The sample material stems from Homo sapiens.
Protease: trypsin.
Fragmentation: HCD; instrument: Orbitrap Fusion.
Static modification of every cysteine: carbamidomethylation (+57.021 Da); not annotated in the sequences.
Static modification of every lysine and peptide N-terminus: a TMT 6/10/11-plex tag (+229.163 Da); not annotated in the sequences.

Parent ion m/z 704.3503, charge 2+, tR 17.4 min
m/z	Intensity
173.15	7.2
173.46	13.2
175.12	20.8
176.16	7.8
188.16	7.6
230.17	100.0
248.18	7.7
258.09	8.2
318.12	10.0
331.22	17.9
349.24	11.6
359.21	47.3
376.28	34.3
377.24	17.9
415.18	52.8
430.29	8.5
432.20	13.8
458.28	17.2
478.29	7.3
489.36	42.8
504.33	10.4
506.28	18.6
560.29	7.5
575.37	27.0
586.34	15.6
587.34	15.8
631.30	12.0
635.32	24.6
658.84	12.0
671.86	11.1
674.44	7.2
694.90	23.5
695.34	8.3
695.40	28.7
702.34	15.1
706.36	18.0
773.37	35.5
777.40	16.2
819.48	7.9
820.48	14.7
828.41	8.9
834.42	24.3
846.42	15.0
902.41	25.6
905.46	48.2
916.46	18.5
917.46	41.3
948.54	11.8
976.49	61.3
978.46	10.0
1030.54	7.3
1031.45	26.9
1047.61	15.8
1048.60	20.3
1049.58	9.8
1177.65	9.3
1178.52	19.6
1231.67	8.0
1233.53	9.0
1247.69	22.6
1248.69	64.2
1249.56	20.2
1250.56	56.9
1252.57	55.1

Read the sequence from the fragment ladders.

Converting the precursor at m/z 704.3503 (2+) to neutral mass gives 1406.686 Da.

y-ion ladder, read starting at the C-terminus, from H2O plus a proton (19.018):
y1 175.12: +156.10 = R
y3 432.20: +257.08 = a gap that could be C(+57.02) + P
y ion 631.30: +199.10 = a gap that could be A + Q
y ion 702.34: +71.04 = A
y ion 773.37: +71.03 = A
y ion 902.41: +129.04 = E
y ion 1031.45: +129.04 = E
Difference between MH+ and the last y ion: 376.24 = F with the terminal +229.16

The b ladder begins at 1.007 (a proton) and is read from the N-terminus:
b1 377.24: +376.23 = F with the terminal +229.16
b2 506.28: +129.04 = E
b3 635.32: +129.04 = E
b4 706.36: +71.04 = A
b5 777.40: +71.04 = A
b6 834.42: +57.02 = G
b7 905.46: +71.04 = A
b8 976.49: +71.03 = A
Subtract the last b ion from the whole peptide (MH+, less water): 413.19 = a stretch that the mass alone does not identify

From these steps alone: FEEAAGAA[257.08]R.

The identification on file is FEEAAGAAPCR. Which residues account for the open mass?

- PC(+57.02): calculated 257.083, observed 257.08
The peptide's calculated mass is 1406.682 Da.

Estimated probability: 99%
Peaks accounted for: 175.12 is y1, 230.17 is whole tag, 318.12 is y2-NH3, 349.24 is a1, 377.24 is b1, 415.18 is y3-NH3, 432.20 is y3, 478.29 is a2, 506.28 is b2, 631.30 is y6, 635.32 is b3, 695.34 is precursor-H2O++, 702.34 is y7, 706.36 is b4, 773.37 is y8, 777.40 is b5, 834.42 is b6, 902.41 is y9, 905.46 is b7, 976.49 is b8, 1031.45 is y10